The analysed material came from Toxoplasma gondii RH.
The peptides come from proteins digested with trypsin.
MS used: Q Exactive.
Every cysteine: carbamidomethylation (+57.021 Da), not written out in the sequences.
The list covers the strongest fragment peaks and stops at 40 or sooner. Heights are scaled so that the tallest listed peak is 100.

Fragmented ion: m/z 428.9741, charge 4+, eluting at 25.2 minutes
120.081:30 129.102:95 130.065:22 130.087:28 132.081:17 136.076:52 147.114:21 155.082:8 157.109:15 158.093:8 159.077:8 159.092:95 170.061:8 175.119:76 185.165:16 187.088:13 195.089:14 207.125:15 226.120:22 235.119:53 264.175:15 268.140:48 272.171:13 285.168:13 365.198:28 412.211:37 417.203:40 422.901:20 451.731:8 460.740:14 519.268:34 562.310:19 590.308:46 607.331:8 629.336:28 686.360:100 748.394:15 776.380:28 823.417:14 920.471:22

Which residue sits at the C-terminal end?
Arginine, i.e. R.

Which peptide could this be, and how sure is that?
QRPPGAWPHGPQTQR
How sure: secure

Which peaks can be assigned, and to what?
| m/z | ion |
|---|---|
| 155.082 | int PG |
| 157.109 | y1-H2O |
| 158.093 | y1-NH3 |
| 159.092 | immonium W |
| 175.119 | y1 |
| 195.089 | int HG |
| 207.125 | int PH-CO |
| 226.120 | int PQ |
| 235.119 | int PH |
| 268.140 | b2-NH3 |
| 285.168 | b2 |
| 365.198 | b3-NH3 |
| 412.211 | y7++ |
| 451.731 | y8-H2O++ |
| 460.740 | y8++ |
| 519.268 | b5-NH3 |
| 590.308 | b6-NH3 |
| 607.331 | b6 |
| 629.336 | y5 |
| 686.360 | y6 |
| 776.380 | b7-NH3 |
| 823.417 | y7 |
| 920.471 | y8 |

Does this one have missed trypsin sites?
Missed sites: 0.

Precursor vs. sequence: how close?
Expected m/z 428.9737; deviation +1.0 ppm.

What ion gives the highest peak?
That's y6 at m/z 686.360, in other words the last 6 residues (GPQTQR), charge 1+.